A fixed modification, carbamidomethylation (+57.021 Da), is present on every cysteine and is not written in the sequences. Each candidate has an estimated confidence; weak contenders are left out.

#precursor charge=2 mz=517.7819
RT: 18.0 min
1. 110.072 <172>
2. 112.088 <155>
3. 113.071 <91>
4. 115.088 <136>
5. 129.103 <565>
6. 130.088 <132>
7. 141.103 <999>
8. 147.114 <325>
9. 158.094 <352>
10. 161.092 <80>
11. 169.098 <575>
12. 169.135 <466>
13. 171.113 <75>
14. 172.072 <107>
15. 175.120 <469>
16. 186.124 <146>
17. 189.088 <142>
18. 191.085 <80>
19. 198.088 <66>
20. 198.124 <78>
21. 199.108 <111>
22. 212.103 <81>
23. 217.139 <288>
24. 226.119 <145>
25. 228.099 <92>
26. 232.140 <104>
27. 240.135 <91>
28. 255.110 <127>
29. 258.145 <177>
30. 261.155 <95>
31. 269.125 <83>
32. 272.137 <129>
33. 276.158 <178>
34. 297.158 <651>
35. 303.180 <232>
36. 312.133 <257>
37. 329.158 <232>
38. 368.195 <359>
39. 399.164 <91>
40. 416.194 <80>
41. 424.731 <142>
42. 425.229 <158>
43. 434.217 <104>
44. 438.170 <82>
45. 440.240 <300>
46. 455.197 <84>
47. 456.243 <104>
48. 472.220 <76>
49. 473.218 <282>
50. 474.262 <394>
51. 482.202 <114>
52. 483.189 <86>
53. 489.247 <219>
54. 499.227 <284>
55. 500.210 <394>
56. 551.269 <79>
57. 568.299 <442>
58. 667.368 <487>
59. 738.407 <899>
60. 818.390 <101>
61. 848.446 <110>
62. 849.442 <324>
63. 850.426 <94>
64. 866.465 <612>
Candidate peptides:
1. [Delta:H(2)C(2)]-AAQAVQHGAR: probable
PTMs: an acetaldehyde adduct on the N-terminus; Calculated monoisotopic mass: 1033.5417 Da; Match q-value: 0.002; Protein match: Perilipin (692833, Q2F665); Location: 180-189; Species: Bombyx mori; Neutral mass: 1033.549 Da; Residues the ladder does not order: A1-A2, G8-A9
Peak assignments: 110.072: immonium H, 112.088: immonium R-NH3, 141.103: a2, 158.094: y1-NH3, 169.098: b2, 171.113: internal AV, 175.120: y1, 297.158: b3, 303.180: y3, 368.195: b4, 440.240: y4, 551.269: y5-NH3, 568.299: y5, 667.368: y6, 738.407: y7, 849.442: y8-NH3, 866.465: y8

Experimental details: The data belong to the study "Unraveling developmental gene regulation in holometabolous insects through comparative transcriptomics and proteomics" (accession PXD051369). Derived from Bombyx mori. Experimental condition: material: whole animal; time: egg, freshly laid (white); stage: egg. The digestion used trypsin. Spectra from Orbitrap Exploris 480, fragmentation method HCD.